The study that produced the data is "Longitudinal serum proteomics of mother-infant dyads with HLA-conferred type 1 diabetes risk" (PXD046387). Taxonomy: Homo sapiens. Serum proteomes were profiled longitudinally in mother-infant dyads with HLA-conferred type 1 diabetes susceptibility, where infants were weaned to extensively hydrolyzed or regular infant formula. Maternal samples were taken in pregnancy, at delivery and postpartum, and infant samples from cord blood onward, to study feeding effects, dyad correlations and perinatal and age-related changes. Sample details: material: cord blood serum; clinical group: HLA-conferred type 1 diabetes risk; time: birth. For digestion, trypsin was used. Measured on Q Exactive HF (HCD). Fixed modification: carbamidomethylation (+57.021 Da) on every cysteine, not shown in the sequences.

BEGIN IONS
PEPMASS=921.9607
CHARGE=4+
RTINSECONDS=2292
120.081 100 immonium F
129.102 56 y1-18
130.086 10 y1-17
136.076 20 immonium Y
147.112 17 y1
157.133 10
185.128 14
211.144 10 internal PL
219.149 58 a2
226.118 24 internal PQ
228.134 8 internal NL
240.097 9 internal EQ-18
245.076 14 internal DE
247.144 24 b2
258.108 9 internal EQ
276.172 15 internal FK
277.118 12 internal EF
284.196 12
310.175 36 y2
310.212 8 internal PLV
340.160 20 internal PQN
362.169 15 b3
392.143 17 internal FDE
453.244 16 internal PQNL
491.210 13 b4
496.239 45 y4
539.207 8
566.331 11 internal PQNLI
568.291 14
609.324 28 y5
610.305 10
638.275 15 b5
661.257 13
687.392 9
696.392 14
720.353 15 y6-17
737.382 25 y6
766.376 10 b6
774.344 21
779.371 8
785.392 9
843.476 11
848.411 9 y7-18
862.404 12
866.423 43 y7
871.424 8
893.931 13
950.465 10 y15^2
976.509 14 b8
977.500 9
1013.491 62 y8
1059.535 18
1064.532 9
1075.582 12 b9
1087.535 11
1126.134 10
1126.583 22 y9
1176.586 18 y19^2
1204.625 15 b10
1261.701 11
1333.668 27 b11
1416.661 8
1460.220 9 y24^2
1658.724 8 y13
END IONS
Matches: {"VFDEFKPLVEEPQNLIKQN[+0.9840]CELFEQLGEYK": "favoured", "VFDEFKPLVEEPQNLIKQ[+0.9840]NCELFEQLGEYK": "outside chance"}
Protein match: Albumin (ALB, P02768); Residues: 397-426; Protein's organism: Homo sapiens; Precursor neutral mass: 3683.814 Da